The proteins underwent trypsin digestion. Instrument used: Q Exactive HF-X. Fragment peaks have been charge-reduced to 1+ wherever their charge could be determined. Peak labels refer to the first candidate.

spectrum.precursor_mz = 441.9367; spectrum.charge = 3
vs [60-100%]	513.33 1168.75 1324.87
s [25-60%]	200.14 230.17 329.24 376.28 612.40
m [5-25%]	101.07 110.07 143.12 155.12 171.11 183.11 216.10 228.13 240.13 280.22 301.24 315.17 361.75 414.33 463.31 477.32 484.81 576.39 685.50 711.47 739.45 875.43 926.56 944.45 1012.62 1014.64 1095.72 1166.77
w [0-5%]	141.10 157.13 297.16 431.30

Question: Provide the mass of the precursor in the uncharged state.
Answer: First m/z − 1.00728, then × 3: 1322.788 Da.

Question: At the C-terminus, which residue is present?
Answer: Lysine, K.

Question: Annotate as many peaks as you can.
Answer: 513.33 is y2; 230.17 is cleaved tag; 376.28 is y1; 200.14 is a2; 612.40 is y3; 228.13 is b2; 315.17 is int VSQ; 110.07 is immonium H; 926.56 is y6; 711.47 is y4; 101.07 is immonium Q; 297.16 is int VSQ-H2O

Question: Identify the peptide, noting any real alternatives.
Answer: NLAVSQVVHK[TMT6plex] (confidence 99%)

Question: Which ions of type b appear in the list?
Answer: b2.

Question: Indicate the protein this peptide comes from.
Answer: Alpha-1-antichymotrypsin (SERPINA3, P01011), residues 351 to 360.

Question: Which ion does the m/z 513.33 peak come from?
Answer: It is y2 at m/z 513.33: the last 2 residues (HK), charge 1+.

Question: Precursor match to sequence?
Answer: The theoretical m/z is 441.9364, which gives an error of +0.7 ppm.